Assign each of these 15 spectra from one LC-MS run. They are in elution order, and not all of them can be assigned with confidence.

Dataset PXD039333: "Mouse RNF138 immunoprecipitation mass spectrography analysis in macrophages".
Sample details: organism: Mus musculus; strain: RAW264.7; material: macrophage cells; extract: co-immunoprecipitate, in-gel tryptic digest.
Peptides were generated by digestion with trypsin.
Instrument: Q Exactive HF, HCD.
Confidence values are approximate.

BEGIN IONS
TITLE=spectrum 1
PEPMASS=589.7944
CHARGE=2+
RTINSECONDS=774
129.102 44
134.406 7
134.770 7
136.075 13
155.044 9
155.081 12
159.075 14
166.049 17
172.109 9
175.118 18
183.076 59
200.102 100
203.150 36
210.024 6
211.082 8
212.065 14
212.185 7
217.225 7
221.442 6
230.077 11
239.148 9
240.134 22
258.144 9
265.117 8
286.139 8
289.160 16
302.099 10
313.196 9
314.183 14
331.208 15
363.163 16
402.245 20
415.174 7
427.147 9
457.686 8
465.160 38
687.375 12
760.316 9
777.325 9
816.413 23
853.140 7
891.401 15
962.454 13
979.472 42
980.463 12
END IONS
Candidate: AQYEE[+57.0215]VARR (outside chance)
Fragment matches: 136.075 = Y immonium; 172.109 = a2; 175.118 = y1; 183.076 = b2-NH3; 200.102 = b2; 314.183 = y2-NH3; 331.208 = y2; 363.163 = b3; 402.245 = y3; 415.174 = EE[+57.0215]V internal; 687.375 = y5; 760.316 = b6-NH3; 777.325 = b6; 816.413 = y6; 962.454 = y7-NH3; 979.472 = y7; 980.463 = y7 M+1

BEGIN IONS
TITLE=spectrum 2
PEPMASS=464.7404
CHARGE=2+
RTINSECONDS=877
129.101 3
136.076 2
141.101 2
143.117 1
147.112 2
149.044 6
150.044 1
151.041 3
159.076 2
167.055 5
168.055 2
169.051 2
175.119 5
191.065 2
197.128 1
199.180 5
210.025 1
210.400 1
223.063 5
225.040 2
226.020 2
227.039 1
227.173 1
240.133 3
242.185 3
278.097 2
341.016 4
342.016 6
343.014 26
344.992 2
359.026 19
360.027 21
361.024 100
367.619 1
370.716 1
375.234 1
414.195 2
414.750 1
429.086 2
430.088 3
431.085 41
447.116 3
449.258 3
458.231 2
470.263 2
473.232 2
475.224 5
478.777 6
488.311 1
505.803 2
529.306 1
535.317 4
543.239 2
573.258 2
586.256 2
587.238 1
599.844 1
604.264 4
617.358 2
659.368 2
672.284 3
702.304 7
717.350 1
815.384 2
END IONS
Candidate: LLEDE[+57.0215]PR (outside chance)
Fragment matches: 175.119 = y1; 199.180 = a2; 227.173 = b2; 458.231 = y3; 573.258 = y4; 702.304 = y5; 815.384 = y6

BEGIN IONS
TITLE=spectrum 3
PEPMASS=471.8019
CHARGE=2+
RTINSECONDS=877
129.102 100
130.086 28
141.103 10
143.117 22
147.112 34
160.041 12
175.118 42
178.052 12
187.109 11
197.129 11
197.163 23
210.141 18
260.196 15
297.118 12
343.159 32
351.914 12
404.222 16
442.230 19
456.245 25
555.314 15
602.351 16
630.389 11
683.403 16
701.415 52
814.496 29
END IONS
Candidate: KIVD[+57.0215]AVIK (favoured)
Fragment matches: 129.102 = y1-H2O; 130.086 = y1-NH3; 147.112 = y1; 260.196 = y2; 343.159 = VD[+57.0215]A internal; 442.230 = VD[+57.0215]AV internal; 456.245 = IVD[+57.0215]A internal; 602.351 = y5; 683.403 = b6; 701.415 = y6; 814.496 = y7

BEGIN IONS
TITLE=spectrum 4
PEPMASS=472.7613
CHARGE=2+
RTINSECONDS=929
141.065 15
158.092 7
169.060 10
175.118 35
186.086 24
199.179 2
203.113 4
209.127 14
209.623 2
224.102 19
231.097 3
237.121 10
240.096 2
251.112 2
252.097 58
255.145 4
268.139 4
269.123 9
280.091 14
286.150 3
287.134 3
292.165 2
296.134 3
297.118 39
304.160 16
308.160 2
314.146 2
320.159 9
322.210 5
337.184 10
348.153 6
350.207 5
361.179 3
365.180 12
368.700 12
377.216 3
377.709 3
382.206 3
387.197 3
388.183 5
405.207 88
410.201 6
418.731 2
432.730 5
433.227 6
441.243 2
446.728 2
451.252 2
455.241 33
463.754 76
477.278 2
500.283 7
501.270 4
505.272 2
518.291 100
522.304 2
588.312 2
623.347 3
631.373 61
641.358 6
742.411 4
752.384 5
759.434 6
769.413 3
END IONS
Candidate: [+57.0215]-QQLLTER (favoured)
Fragment matches: 158.092 = a1; 175.118 = y1; 186.086 = b1; 231.097 = TE internal; 286.150 = a2; 287.134 = y2-NH3; 296.134 = b2-H2O; 297.118 = b2-NH3; 304.160 = y2; 314.146 = b2; 387.197 = y3-H2O; 388.183 = y3-NH3; 405.207 = y3; 410.201 = b3-NH3; 463.754 = parent-H2O++; 500.283 = y4-H2O; 518.291 = y4; 522.304 = b4-H2O; 623.347 = b5-H2O; 631.373 = y5; 641.358 = b5; 742.411 = y6-NH3; 752.384 = b6-H2O; 759.434 = y6

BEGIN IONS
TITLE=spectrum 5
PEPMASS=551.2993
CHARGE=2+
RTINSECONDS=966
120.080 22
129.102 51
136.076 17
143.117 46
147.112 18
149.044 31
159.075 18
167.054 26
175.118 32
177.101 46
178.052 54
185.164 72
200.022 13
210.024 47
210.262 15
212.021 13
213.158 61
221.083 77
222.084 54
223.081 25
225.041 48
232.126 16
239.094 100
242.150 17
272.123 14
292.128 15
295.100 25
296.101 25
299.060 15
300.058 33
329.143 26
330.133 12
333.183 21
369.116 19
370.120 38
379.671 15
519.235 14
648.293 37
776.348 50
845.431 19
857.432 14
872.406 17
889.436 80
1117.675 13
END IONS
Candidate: VLLQEE[+57.0215]GTR (favoured); alternatively VLLQE[+57.0215]EGTR (outside chance)
Fragment matches (first sequence): 175.118 = y1; 185.164 = a2; 213.158 = b2; 333.183 = y3; 379.671 = y6-H2O++; 519.235 = y4; 648.293 = y5; 776.348 = y6; 872.406 = y7-NH3; 889.436 = y7

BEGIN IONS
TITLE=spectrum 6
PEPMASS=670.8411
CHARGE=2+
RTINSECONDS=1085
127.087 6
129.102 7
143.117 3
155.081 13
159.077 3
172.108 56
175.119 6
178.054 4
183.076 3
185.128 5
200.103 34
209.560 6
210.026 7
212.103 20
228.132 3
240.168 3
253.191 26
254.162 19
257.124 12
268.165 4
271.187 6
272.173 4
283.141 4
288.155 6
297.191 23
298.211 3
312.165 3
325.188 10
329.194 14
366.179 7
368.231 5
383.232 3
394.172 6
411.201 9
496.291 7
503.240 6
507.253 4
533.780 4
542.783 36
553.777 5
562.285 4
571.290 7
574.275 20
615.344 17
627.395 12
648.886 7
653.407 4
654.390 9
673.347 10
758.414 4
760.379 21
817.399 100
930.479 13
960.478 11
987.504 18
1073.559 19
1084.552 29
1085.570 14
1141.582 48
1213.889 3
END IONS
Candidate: [+57.0215]-AAGPGLGNVAM[+15.9949]GPR (uncertain)
Fragment matches: 127.087 = GP-CO internal; 155.081 = GP internal; 172.108 = a2; 175.119 = y1; 200.103 = b2; 212.103 = GPG internal; 228.132 = GLG internal; 254.162 = y2-H2O; 257.124 = b3; 268.165 = PGL internal; 272.173 = y2; 283.141 = AGPG internal; 312.165 = y3-NH3; 325.188 = GPGL internal; 329.194 = y3; 411.201 = b5; 542.783 = y11++; 571.290 = y12++; 760.379 = y7; 817.399 = y8; 930.479 = y9; 987.504 = y10; 1084.552 = y11; 1085.570 = y11 M+1; 1141.582 = y12

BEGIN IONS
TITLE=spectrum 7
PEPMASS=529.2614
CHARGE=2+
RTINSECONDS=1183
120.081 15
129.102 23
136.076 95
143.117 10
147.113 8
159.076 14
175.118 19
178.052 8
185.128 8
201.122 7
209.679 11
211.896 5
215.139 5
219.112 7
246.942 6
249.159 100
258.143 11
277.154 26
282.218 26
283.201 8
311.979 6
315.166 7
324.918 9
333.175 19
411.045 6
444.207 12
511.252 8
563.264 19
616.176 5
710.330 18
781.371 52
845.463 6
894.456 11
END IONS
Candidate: YLAFTEE[+57.0215]K (favoured)
Fragment matches: 120.081 = F immonium; 129.102 = y1-H2O; 136.076 = Y immonium; 147.113 = y1; 185.128 = LA internal; 219.112 = AF internal; 249.159 = a2; 277.154 = b2; 315.166 = y2-H2O; 333.175 = y2; 444.207 = y3-H2O; 563.264 = y4; 710.330 = y5; 781.371 = y6; 894.456 = y7

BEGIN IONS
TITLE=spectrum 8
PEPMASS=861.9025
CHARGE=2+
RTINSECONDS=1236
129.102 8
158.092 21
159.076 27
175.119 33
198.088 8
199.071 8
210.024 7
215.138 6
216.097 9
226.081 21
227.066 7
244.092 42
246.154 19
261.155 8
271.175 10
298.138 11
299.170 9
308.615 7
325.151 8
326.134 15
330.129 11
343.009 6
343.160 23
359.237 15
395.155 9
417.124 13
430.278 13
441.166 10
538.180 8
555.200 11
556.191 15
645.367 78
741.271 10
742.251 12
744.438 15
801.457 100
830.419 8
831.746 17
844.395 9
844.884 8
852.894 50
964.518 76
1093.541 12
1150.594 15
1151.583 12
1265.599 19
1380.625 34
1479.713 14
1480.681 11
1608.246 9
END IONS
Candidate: QDVDDE[+57.0215]YGVSQALAR (favoured)
Fragment matches: 158.092 = y1-NH3; 175.119 = y1; 216.097 = a2; 226.081 = b2-H2O; 227.066 = b2-NH3; 244.092 = b2; 246.154 = y2; 325.151 = b3-H2O; 326.134 = b3-NH3; 330.129 = DVD internal; 343.160 = b3; 359.237 = y3; 417.124 = DDE[+57.0215] internal; 430.278 = y4; 441.166 = b4-NH3; 555.200 = b5-H2O; 556.191 = b5-NH3; 645.367 = y6; 741.271 = b6-H2O; 742.251 = b6-NH3; 744.438 = y7; 801.457 = y8; 852.894 = parent-H2O++; 964.518 = y9; 1150.594 = y10; 1151.583 = y10 M+1; 1265.599 = y11; 1380.625 = y12; 1479.713 = y13

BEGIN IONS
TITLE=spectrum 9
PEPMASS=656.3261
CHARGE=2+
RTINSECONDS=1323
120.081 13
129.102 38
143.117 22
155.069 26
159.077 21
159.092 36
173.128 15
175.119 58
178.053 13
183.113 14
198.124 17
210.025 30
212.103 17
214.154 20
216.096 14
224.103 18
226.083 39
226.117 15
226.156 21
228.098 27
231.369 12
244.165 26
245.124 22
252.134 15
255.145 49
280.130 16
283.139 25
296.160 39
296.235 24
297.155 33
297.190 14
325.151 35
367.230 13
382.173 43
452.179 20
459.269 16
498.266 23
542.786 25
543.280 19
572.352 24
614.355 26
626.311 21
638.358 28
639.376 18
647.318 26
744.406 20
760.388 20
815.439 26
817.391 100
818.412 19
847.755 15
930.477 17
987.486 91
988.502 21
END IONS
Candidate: [+27.9949]-AAGPGLGNVAM[+15.9949]GPR (uncertain)
Fragment matches: 175.119 = y1; 212.103 = GPG internal; 226.117 = AGP internal; 228.098 = b3; 255.145 = y2-NH3; 283.139 = AGPG internal; 297.155 = a4; 325.151 = b4; 382.173 = b5; 542.786 = y11++; 543.280 = y11++ M+1; 647.318 = parent-H2O++; 760.388 = y7; 817.391 = y8; 818.412 = b10-H2O; 930.477 = y9; 987.486 = y10; 988.502 = y10 M+1

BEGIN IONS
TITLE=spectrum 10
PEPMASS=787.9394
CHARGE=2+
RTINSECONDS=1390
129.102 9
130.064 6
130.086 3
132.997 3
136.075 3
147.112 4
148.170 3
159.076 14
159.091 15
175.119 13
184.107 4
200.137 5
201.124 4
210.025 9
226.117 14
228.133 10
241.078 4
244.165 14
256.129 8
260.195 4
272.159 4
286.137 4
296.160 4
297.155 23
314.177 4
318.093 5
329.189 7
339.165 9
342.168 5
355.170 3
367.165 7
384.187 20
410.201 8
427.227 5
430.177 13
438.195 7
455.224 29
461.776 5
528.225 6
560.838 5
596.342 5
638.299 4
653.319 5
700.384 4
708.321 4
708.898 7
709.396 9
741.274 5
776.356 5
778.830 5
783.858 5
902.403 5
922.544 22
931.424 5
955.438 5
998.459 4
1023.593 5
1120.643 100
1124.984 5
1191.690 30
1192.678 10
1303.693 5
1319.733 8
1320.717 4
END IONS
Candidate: [+57.0215]-TPQAPTPANLVVGPR (probable)
Precursor mass error: +4.2 ppm
Order not shown by the fragments: P7-V12
Fragment matches: 159.076 = b1; 175.119 = y1; 226.117 = PQ internal; 228.133 = a2; 256.129 = b2; 296.160 = PTP internal; 297.155 = PQA internal; 329.189 = y3; 367.165 = b3-NH3; 384.187 = b3; 427.227 = a4; 438.195 = b4-NH3; 455.224 = b4; 461.776 = y9++; 596.342 = y12++; 653.319 = b6; 700.384 = y14-NH3++; 708.898 = y14++; 709.396 = y14++ M+1; 922.544 = y9; 1023.593 = y10; 1120.643 = y11; 1191.690 = y12; 1192.678 = y12 M+1; 1303.693 = b13; 1319.733 = y13; 1320.717 = y13 M+1

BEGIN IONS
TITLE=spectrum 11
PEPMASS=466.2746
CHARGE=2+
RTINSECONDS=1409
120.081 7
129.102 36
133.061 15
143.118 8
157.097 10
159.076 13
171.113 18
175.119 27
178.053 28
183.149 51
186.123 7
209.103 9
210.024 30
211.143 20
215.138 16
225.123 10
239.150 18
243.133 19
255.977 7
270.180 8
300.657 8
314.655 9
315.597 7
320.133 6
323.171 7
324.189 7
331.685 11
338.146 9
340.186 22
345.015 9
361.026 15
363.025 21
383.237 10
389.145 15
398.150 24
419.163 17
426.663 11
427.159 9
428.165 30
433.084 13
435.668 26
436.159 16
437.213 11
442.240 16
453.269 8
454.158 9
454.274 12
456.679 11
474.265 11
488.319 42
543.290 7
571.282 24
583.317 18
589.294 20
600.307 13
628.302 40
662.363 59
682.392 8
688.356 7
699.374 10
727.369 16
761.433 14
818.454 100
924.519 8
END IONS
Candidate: IGVM[+57.0215]SLVR (favoured)
Fragment matches: 143.118 = a2; 171.113 = b2; 175.119 = y1; 270.180 = b3; 323.171 = y5-NH3++; 331.685 = y5++; 662.363 = y5; 761.433 = y6; 818.454 = y7

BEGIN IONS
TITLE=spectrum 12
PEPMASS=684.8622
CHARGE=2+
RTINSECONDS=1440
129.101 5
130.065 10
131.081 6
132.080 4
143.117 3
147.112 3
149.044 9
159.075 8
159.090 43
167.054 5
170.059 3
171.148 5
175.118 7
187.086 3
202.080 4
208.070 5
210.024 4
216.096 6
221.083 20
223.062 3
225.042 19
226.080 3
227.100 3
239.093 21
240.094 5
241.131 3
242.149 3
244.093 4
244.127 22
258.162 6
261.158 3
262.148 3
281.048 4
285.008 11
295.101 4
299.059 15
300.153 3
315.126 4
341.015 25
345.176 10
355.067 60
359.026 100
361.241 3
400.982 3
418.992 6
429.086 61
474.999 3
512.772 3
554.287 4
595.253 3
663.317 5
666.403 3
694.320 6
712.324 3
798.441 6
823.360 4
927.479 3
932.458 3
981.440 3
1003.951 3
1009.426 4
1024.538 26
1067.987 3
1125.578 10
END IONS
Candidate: [+27.9949]-SKTPEIYLAYR (outside chance); alternatively S[+27.9949]KTPEIYLAYR (outside chance)
Fragment matches (first sequence): 175.118 = y1; 227.100 = b2-NH3; 244.127 = b2; 345.176 = b3; 512.772 = y8++; 554.287 = y9-H2O++; 798.441 = y6; 927.479 = y7; 1024.538 = y8; 1125.578 = y9

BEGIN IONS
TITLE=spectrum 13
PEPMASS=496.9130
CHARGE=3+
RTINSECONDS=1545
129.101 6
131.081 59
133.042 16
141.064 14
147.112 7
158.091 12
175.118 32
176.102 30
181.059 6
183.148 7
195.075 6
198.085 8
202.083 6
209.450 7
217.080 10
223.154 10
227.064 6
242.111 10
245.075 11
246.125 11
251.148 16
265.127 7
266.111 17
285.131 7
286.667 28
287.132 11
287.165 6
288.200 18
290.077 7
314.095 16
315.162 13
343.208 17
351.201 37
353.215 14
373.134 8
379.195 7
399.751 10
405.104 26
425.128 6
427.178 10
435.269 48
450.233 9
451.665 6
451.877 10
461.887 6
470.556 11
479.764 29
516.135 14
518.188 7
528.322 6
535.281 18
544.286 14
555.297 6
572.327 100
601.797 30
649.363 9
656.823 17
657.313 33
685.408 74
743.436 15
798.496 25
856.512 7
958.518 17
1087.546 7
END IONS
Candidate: [+57.0215]-TQDEC[+57.0215]ILHFLR (favoured)
Fragment matches: 131.081 = a1; 133.042 = C(cam) immonium; 158.091 = y1-NH3; 175.118 = y1; 217.080 = DE-CO internal; 223.154 = LH-CO internal; 227.064 = DE-H2O internal; 245.075 = DE internal; 251.148 = LH internal; 285.131 = HF internal; 286.667 = y4++; 287.132 = b2; 287.165 = y4++ M+1; 288.200 = y2; 290.077 = EC[+57.0215] internal; 343.208 = y5++; 373.134 = QDE internal; 399.751 = y6++; 405.104 = DEC[+57.0215] internal; 435.269 = y3; 479.764 = y7++; 518.188 = DEC[+57.0215]I internal; 535.281 = y8-H2O++; 544.286 = y8++; 555.297 = y4-NH3; 572.327 = y4; 601.797 = y9++; 656.823 = y10-H2O++; 657.313 = y10-NH3++; 685.408 = y5; 798.496 = y6; 958.518 = y7; 1087.546 = y8

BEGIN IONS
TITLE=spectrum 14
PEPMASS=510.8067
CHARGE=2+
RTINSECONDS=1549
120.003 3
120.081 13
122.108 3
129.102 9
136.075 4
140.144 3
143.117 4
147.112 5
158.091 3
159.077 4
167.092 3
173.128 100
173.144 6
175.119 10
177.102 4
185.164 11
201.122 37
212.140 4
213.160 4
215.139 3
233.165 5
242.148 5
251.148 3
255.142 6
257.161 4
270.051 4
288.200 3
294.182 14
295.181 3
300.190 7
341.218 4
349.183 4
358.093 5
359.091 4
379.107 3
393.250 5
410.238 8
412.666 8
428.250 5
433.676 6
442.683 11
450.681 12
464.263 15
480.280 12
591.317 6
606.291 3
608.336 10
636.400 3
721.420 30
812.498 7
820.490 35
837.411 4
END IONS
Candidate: SIVLQSVFK (secure)
Precursor mass error: -2.6 ppm
Order not shown by the fragments: S1-I2
Fragment matches: 120.081 = F immonium; 129.102 = y1-H2O; 147.112 = y1; 173.128 = a2; 185.164 = IV-CO internal; 201.122 = b2; 213.160 = IV internal; 242.148 = LQ internal; 294.182 = y2; 295.181 = y2 M+1; 300.190 = b3; 341.218 = VLQ internal; 393.250 = y3; 428.250 = VLQS internal; 480.280 = y4; 591.317 = y5-NH3; 608.336 = y5; 721.420 = y6; 820.490 = y7

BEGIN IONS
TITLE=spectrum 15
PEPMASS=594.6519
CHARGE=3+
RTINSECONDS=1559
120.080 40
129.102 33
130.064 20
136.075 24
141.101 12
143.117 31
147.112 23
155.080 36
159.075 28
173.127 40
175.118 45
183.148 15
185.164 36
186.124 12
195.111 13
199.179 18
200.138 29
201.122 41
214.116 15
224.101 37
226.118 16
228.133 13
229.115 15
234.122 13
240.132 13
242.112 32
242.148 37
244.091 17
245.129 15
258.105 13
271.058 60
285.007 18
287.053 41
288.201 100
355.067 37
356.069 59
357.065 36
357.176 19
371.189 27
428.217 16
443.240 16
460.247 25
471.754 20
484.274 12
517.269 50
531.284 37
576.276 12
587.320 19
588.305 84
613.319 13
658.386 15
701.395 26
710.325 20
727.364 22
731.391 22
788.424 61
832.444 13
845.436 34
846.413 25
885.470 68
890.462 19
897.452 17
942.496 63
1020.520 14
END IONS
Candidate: IQELENLPGSLAGD[+57.0215]LR (probable)
Precursor mass error: +1.1 ppm
Order not shown by the fragments: I1-Q2
Fragment matches: 175.118 = y1; 224.101 = PGS-H2O internal; 242.112 = PGS internal; 242.148 = b2; 288.201 = y2; 357.176 = LEN internal; 371.189 = b3; 460.247 = y3; 471.754 = y9++; 484.274 = b4; 517.269 = y4; 588.305 = y5; 613.319 = b5; 701.395 = y6; 710.325 = b6-NH3; 727.364 = b6; 788.424 = y7; 845.436 = y8; 942.496 = y9